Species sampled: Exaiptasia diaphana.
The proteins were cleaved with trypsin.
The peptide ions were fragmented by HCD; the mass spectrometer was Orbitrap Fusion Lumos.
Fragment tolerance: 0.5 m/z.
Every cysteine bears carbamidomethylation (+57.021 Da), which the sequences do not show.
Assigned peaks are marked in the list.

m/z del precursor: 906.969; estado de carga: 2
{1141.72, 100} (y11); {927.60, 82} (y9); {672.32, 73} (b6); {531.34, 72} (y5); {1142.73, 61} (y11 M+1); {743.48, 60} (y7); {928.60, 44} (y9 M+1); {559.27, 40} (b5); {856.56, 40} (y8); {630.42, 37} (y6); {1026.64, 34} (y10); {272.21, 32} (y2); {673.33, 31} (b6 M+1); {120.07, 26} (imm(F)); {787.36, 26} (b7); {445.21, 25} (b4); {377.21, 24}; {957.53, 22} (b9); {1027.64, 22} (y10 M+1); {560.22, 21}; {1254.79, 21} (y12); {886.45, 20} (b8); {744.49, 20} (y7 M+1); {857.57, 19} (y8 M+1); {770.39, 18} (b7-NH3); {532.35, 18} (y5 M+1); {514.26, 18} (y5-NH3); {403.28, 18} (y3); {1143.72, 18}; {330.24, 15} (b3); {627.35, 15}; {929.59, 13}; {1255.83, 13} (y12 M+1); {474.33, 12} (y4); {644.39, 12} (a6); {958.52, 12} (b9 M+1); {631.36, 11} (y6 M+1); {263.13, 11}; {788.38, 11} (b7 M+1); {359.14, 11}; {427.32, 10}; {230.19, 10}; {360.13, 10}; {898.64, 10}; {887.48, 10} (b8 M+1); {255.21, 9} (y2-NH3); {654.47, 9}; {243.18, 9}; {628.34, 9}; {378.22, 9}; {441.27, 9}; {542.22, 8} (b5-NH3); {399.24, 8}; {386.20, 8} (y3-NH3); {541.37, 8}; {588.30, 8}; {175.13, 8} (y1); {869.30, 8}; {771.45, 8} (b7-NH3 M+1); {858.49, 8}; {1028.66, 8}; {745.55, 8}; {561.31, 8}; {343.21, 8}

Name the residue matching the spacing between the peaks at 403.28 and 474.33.
Spacing 71.05 -> alanine (A), residue mass 71.04.

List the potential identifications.
[Gln->pyro-Glu]-QAFDNIDVAILVGAMPR - 99%